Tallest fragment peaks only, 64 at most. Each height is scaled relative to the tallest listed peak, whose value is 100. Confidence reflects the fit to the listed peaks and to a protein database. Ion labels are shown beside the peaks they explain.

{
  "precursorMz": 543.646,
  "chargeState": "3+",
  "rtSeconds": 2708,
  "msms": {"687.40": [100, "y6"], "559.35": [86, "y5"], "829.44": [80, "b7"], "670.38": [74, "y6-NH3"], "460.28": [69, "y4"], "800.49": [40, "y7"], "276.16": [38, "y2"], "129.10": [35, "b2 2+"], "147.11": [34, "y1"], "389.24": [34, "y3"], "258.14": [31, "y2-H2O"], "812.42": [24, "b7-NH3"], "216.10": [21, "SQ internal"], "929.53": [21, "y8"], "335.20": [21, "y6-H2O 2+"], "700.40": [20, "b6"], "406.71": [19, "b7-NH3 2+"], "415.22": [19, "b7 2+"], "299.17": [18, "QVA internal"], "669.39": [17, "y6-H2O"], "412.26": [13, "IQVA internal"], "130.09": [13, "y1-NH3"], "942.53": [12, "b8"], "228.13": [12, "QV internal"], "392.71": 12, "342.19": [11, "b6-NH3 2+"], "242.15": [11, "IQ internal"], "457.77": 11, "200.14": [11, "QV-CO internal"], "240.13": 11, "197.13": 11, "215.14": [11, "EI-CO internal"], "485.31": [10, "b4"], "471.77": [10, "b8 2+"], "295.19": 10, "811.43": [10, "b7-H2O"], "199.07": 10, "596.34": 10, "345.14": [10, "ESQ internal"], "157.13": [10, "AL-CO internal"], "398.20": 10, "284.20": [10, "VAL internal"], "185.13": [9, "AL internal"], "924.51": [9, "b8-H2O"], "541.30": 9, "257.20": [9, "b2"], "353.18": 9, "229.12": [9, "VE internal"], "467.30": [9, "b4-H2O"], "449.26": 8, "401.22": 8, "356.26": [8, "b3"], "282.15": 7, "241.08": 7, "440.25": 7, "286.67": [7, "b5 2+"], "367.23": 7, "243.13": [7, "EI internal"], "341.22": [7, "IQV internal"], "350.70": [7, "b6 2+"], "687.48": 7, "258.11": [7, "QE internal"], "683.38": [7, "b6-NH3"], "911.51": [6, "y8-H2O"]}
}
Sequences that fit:
1. KKVESQEIQVALEK | 99%
Modifications: none | Monoisotopic mass: 1627.9145 Da | Cleavages seen: 12 of 13

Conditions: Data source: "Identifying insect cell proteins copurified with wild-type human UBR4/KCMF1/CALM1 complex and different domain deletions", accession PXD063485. Sample from Trichoplusia ni. The sample: strain: High Five cells; material: purified recombinant human UBR4/KCMF1/CALM1 complex with copurified insect proteins; extract: HisTrap affinity and size-exclusion purification. Digestion protease: trypsin. Acquisition details: instrument Orbitrap Exploris 480, fragmentation HCD.